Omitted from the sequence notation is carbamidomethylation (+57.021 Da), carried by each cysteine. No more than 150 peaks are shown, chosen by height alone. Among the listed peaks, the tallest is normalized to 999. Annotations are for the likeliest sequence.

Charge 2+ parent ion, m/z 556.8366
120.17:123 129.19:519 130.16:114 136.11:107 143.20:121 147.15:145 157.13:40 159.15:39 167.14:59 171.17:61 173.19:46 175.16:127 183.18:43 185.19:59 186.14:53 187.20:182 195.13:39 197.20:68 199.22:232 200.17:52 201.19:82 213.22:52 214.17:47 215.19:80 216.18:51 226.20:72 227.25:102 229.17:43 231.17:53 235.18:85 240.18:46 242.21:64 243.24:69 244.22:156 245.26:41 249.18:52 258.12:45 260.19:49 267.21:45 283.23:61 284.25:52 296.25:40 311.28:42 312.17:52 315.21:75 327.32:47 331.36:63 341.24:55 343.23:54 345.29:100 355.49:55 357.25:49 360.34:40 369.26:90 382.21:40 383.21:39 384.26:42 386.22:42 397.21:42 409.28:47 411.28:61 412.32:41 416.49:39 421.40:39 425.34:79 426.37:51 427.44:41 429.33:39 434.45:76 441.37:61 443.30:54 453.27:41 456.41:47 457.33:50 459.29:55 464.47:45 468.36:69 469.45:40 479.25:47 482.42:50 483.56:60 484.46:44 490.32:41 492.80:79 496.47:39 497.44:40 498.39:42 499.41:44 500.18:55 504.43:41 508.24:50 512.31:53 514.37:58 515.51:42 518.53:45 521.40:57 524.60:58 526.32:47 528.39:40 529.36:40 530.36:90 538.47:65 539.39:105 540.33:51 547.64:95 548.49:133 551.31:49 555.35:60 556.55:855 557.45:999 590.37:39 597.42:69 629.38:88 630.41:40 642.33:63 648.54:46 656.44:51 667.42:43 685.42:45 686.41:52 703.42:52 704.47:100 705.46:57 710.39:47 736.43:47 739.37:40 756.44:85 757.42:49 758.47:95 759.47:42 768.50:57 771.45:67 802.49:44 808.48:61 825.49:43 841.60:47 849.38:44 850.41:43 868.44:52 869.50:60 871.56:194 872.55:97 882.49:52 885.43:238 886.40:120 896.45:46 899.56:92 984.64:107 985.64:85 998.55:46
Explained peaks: 147.15 y1 +K | 244.22 y2 +P | 459.29 y5 +GAS | 530.36 y6 +A | 629.38 y7 +V | 758.47 y8 +E | 871.56 y9 +L | 984.64 y10 +L | 242.21 b2 +KL | 869.50 b9 | 129.19 y1-18 | 226.20 y2-18 | 384.26 y4-18 | 327.32 a3 | 456.41 a4 | 630.41 y7 iso1 | 759.47 y8 iso1 | 872.55 y9 iso1 | 985.64 y10 iso1
Assignment: KLLEVAGASPK [99%]
Modified residues: none | Formula: C50H89N13O15 | Theoretical neutral mass: 1111.6601 Da | Matched intensity: 17% | Cleavages seen: 8 of 10 | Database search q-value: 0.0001 | Source protein: Alanine--glyoxylate aminotransferase (A0A913XT10) | Residues: 86-96 | Organism: Exaiptasia diaphana | Residues the ladder does not order: G7-S9

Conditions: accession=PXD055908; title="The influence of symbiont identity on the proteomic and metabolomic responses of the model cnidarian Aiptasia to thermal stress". The sample was taken from Exaiptasia diaphana. Recorded for this sample: material: host tissue fraction (symbionts removed). Proteolysis was carried out with trypsin. Instrument: Orbitrap Fusion Lumos, HCD. Fragment masses are of low resolution, good to about 0.5 m/z.